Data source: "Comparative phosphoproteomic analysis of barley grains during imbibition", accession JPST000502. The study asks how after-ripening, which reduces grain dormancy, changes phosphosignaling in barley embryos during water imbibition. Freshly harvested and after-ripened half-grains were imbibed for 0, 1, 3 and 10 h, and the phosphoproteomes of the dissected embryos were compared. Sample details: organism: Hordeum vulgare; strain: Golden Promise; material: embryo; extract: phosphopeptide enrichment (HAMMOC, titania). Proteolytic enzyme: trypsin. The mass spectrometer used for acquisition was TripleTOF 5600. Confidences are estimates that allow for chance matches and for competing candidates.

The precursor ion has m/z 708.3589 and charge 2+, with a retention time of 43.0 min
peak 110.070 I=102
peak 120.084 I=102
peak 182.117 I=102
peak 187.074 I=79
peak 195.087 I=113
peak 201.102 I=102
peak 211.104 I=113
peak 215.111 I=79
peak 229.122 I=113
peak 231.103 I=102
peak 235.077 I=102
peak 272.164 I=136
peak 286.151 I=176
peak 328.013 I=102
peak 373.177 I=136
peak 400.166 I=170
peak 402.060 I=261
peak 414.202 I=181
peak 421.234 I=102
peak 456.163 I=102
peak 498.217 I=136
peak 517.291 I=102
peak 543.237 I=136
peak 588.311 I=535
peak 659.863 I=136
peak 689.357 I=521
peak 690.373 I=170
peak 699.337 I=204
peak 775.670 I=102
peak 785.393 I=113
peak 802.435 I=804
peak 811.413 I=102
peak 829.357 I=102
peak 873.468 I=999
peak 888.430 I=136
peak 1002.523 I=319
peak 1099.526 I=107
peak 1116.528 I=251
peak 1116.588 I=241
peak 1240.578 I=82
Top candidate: DALNEALTGEVQR
ID confidence: secure, 99%
Chemical formula: C58H98N18O23
Theoretical neutral mass: 1414.7052 Da
Precursor error: -1.4 ppm
Bonds covered: 6 of 12
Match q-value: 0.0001
Measured neutral mass: 1414.703 Da
What each peak is: 873.468 is y8 | 802.435 is y7 | 588.311 is y5 | 689.357 is y6 | 1002.523 is y9 | 414.202 is b4 | 286.151 is y2-NH3 | 272.164 is a3 | 543.237 is b5 | 1099.526 is y10-NH3 | 187.074 is b2